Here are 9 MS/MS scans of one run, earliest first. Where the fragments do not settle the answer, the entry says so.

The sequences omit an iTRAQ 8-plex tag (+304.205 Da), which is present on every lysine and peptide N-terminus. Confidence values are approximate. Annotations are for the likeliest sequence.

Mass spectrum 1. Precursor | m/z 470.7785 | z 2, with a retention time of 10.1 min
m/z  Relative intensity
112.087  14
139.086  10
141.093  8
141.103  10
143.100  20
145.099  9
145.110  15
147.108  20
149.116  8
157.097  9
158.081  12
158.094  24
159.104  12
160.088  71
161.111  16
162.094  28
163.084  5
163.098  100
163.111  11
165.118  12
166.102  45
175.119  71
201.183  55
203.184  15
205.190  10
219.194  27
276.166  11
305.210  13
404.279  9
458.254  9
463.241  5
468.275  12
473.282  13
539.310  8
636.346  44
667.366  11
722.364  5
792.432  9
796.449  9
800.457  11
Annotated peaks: -
Proposed sequence: unidentified

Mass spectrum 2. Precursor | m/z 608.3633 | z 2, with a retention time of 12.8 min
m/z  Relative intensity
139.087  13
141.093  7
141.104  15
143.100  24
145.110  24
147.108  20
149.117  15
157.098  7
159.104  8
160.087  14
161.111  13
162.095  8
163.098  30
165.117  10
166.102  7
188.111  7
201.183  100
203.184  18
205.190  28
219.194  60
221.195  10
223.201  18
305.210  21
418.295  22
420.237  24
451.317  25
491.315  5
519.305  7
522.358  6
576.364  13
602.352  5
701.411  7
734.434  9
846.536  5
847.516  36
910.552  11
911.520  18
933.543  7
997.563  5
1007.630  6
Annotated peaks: -
Proposed sequence: no confident match

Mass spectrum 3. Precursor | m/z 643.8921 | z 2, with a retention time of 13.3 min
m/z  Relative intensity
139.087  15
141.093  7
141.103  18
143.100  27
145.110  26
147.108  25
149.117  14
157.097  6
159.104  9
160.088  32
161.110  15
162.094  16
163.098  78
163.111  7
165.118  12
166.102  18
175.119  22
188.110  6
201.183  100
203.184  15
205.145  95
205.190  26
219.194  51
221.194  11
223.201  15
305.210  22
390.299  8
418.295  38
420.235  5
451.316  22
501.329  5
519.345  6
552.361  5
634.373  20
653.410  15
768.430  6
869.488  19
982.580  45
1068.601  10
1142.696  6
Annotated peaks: y1+ 175.119, y7+ 869.488, b1+ 418.295, b2+ 519.345, b2-H2O+ 501.329, a1+ 390.299, cleaved tag 305.210
Proposed sequence: LTAYFVLR, 0.35

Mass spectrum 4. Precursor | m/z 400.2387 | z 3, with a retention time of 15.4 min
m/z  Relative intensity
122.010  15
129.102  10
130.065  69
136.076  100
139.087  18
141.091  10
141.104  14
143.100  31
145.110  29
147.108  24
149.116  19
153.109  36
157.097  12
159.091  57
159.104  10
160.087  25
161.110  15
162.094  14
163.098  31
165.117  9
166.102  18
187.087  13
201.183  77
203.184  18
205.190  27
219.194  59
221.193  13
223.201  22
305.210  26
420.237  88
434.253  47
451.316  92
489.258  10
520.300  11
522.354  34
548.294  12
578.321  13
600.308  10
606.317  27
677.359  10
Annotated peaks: y1+ 451.316, cleaved tag 305.210
Proposed sequence: GAGGGGSK, 0.30

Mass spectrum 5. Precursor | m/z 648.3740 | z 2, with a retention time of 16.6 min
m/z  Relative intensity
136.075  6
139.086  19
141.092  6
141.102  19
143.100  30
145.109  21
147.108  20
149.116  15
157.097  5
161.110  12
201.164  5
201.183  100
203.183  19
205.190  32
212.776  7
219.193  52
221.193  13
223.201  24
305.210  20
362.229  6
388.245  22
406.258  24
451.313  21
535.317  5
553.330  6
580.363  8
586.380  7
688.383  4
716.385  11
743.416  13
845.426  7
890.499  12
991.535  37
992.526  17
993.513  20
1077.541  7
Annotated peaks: -
Proposed sequence: unassigned

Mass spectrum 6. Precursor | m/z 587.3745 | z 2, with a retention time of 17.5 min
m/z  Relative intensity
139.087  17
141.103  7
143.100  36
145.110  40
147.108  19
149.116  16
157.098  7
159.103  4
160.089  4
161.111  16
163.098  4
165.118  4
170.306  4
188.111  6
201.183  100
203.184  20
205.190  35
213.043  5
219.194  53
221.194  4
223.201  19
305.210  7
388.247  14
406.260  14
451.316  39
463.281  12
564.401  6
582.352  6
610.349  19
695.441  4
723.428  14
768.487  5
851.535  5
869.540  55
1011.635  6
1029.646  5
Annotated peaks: -
Proposed sequence: none found

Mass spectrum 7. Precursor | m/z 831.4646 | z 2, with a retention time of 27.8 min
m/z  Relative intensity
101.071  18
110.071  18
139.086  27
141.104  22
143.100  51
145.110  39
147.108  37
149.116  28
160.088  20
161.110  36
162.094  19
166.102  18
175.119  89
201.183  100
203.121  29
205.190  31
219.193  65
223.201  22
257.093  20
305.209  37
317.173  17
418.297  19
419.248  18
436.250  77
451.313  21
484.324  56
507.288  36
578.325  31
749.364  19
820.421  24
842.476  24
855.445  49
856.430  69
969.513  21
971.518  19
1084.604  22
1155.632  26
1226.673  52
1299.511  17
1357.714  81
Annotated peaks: -
Proposed sequence: no peptide assigned

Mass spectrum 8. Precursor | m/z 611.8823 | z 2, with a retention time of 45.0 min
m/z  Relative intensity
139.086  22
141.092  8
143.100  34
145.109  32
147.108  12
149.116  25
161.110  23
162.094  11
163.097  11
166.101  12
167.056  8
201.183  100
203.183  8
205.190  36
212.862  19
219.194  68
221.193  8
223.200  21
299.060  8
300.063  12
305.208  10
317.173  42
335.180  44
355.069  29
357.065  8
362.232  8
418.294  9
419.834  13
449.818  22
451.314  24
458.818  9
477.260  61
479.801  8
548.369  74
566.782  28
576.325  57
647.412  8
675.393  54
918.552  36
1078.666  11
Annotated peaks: -
Proposed sequence: no confident match

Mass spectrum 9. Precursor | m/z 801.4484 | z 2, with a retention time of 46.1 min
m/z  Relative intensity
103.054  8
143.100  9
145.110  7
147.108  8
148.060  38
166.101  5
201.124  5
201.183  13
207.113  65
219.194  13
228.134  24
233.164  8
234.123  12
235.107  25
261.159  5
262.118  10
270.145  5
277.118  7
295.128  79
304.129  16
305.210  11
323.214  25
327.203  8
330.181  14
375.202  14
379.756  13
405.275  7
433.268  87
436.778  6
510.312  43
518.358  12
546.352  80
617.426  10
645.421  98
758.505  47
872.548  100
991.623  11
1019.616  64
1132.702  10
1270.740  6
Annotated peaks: -
Proposed sequence: none found
A peptide near this m/z would explain some peaks: QIVLNFLSSFE (2+, m/z 800.95): y1+ 148.060, y2+ 295.128, b2+ 546.352, b3+ 645.421, b4+ 758.505, b5+ 872.548, b6+ 1019.616, b7+ 1132.702

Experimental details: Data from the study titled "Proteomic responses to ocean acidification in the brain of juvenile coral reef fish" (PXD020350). The sample originates from Acanthochromis polyacanthus. The proteins were cleaved with trypsin. The mass spectrometer used for acquisition was Q Exactive HF.